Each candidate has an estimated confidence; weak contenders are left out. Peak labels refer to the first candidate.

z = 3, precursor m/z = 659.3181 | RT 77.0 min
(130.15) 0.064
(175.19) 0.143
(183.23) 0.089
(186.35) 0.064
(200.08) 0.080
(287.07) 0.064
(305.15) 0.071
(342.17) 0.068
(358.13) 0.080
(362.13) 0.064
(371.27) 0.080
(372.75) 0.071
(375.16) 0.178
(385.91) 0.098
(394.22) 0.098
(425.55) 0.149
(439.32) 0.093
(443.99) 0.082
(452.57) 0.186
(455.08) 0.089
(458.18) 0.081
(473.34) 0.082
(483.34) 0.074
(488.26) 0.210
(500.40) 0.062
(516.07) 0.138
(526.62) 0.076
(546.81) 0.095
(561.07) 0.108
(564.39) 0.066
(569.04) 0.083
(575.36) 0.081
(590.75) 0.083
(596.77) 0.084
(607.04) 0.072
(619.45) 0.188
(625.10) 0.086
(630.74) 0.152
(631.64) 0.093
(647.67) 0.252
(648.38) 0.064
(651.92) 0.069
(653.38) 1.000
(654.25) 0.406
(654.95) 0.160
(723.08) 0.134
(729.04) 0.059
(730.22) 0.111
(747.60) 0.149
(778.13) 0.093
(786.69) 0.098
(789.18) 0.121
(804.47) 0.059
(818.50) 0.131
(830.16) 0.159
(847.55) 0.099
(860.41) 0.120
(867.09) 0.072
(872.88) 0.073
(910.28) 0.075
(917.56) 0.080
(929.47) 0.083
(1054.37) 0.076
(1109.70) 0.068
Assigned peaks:
y1-17	130.15
y2-18	200.08
y4-18	358.13
b6	483.34
y6-18	500.40
y12(2+)	596.77
precursor-18(3+)	653.38
b15(2+) or y8-18	730.22
y15(2+)	747.60
y18-18(2+)	872.88
y19(2+)	917.56
Best candidate: AAAGLVAAC(cam)QSLDDDAASAAK (confidence 45%)

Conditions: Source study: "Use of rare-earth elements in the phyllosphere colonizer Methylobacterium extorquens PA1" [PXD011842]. Sample from Methylorubrum extorquens PA1. Sample conditions: strain: PA1; material: bacterial cells; setting: in planta (Arabidopsis thaliana phyllosphere). Proteins were cut into peptides with trypsin. Fragmentation was carried out by HCD, with Orbitrap Fusion as the instrument. Fragment tolerance: 0.5 m/z.